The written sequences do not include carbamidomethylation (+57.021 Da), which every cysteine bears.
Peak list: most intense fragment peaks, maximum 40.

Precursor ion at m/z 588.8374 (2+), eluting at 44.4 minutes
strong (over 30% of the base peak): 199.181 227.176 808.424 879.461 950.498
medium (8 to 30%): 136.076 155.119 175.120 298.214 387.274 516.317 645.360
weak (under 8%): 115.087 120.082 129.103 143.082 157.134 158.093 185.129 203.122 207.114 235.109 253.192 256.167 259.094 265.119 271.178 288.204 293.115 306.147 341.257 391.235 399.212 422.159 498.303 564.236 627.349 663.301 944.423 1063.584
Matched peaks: 175.120 -> y1+; 288.204 -> y2+; 387.274 -> y3+; 516.317 -> y4+; 645.360 -> y5+; 808.424 -> y6+; 879.461 -> y7+; 950.498 -> y8+; 1063.584 -> y9+; 227.176 -> b2+; 298.214 -> b3+; 158.093 -> y1-NH3+; 271.178 -> y2-NH3+; 498.303 -> y4-H2O+; 627.349 -> y5-H2O+; 199.181 -> a2+; 115.087 -> AA-CO internal; 143.082 -> AA internal; 157.134 -> LA-CO internal; 185.129 -> LA internal; 207.114 -> AY-CO internal; 235.109 -> AY internal; 256.167 -> LAA internal; 259.094 -> EE internal; 265.119 -> YE-CO internal; 293.115 -> YE internal; 306.147 -> AAY internal; 422.159 -> YEE internal; 136.076 -> immonium Y
Candidate sequences:
1. LLAAYEEVIR, 99%
PTMs: none
Elemental formula: C54H89N13O16
Calculated monoisotopic mass: 1175.6550 Da
Bonds covered: 9 of 9
Protein's organism: Homo sapiens
Observed mass: 1175.660 Da
Residues whose order the peaks leave open: none

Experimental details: Sampled organism(s): Homo sapiens. Fragmentation | HCD.